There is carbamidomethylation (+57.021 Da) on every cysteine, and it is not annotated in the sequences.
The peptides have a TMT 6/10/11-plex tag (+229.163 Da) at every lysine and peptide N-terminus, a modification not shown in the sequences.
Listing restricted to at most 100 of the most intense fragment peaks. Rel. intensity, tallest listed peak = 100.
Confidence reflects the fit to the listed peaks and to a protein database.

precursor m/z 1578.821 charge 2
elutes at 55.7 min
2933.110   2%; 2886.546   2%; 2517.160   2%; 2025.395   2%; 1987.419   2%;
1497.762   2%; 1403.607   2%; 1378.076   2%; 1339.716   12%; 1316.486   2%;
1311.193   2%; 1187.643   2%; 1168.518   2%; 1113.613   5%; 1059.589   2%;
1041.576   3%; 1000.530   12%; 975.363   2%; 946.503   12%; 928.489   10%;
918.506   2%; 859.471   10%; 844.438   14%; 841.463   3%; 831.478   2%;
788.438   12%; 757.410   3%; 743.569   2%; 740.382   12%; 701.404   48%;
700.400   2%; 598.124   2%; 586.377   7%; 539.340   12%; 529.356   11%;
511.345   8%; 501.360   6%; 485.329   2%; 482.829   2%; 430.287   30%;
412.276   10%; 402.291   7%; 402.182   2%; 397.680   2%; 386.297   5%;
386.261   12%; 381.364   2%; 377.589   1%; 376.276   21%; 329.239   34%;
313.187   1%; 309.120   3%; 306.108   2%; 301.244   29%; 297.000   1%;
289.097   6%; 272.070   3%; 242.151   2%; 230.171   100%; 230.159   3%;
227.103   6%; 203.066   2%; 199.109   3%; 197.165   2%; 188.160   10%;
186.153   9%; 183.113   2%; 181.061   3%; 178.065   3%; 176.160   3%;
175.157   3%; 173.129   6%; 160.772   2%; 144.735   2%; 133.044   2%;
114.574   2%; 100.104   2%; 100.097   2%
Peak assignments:
m/z 230.17: intact tag
m/z 701.40: b5
m/z 329.24: b1
m/z 430.29: b2
m/z 301.24: a1
m/z 376.28: y1
m/z 844.44: y4
m/z 1339.72: y9
m/z 1000.53: y6
m/z 788.44: b6
m/z 740.38: y3-17
m/z 539.34: y2
m/z 946.50: b8
m/z 529.36: b3
m/z 412.28: b2-18
m/z 928.49: b8-18
m/z 859.47: b7
m/z 511.35: b3-18
m/z 586.38: b4
m/z 402.29: a2
m/z 289.10: QC internal
m/z 227.10: PE internal
m/z 501.36: a3
m/z 1113.61: y7
m/z 199.11: TP internal
m/z 1041.58: b9-18
m/z 757.41: y3
m/z 841.46: y13^2
m/z 1059.59: b9
m/z 402.18: LQC internal
m/z 1187.64: b10
m/z 831.48: a7
m/z 203.07: DS internal
m/z 918.51: a8
m/z 306.11: SW(diox) internal
m/z 242.15: LQ internal
m/z 133.04: imm C(cam)
m/z 313.19: QLA internal
Peptide call: VTVGDSASLQCQLAGTPEIGVSW(diox)YK
Match probability: 0.90
Mods: dioxidation on W23
Chemical formula: C133[13C]8H224N32[15N]2O45S
Matched intensity: 81%
Bonds covered: 18 of 24
Source protein: Titin (Ttn, A2ASS6)
Location: 8860-8884
Order not shown by the fragments: C11-Q12, L13-T16, P17-E18, G20-V21

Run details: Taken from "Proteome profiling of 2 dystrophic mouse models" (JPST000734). This one is from Mus musculus. Sample details: strain: C57BL/6 background; material: tibialis anterior muscle; health: mixed: healthy and Duchenne muscular dystrophy models; time: 80 weeks of age; multiplexed genotypes: wild type, mdx, mdx52 (3 mice each); fraction: IEF fraction 37. The enzyme used for digestion was trypsin. Precursors were fragmented using HCD; instrument: Q Exactive.